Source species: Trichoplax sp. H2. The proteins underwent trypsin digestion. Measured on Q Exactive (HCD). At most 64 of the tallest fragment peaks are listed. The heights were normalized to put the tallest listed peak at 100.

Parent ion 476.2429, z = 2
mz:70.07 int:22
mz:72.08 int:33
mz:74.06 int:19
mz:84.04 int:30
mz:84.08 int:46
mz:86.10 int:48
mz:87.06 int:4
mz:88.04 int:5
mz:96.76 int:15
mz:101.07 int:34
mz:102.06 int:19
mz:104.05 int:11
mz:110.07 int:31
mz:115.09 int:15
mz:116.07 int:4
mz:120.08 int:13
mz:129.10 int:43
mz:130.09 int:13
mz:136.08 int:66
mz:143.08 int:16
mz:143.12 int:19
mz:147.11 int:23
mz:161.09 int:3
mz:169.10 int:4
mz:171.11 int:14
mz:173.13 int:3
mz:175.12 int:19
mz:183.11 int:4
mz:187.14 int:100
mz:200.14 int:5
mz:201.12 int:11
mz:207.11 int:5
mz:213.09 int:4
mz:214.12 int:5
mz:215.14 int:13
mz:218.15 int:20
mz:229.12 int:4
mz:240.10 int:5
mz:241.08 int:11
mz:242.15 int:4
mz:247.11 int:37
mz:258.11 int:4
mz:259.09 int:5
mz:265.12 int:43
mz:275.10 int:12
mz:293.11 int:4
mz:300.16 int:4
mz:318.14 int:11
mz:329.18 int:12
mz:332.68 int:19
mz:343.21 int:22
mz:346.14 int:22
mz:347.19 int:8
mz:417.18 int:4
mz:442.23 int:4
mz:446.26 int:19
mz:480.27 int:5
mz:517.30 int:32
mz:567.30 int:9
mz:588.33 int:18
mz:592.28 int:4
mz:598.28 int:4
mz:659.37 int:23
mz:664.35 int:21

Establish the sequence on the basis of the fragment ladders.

The precursor ion (m/z 476.2429, charge 2+) has a neutral mass of 950.471 Da.

The y-ion series, read from the C-terminus, with a start of 19.018 (water plus a proton):
y1 147.11: +128.09 = K
y2 218.15: +71.04 = A
y3 347.19: +129.04 = E
y4 446.26: +99.07 = V
y5 517.30: +71.04 = A
y6 588.33: +71.03 = A
y7 659.37: +71.04 = A
End of the y ladder to MH+: 292.11 = a gap, perhaps E + Y

The steps fix {292.11}AAAVEAK, where a mass stands for residues that they leave open.

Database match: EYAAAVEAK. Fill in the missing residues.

292.11 Da is EY, whose residues add up to 292.106.
Its calculated mass is 950.471 Da, and the precursor gives 950.471.

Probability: 99%
Fragment matches: 72.08 -> immonium V; 84.04 -> immonium E-H2O; 84.08 -> immonium K-NH3; 102.06 -> a1; 129.10 -> y1-H2O; 130.09 -> y1-NH3; 136.08 -> immonium Y; 147.11 -> y1; 200.14 -> y2-H2O; 201.12 -> y2-NH3; 214.12 -> AAA internal; 218.15 -> y2; 242.15 -> AAV internal; 265.12 -> a2; 275.10 -> b2-H2O; 293.11 -> b2; 300.16 -> AVE internal; 329.18 -> y3-H2O; 346.14 -> b3-H2O; 347.19 -> y3; 417.18 -> b4-H2O; 446.26 -> y4; 517.30 -> y5; 588.33 -> y6; 659.37 -> y7
Probable co-eluting peptide: TLQEEYPSHPAR (3+, m/z 476.57): 175.12 -> y1; 215.14 -> b2; 343.21 -> y3; 480.27 -> y4; 567.30 -> y5; 664.35 -> y6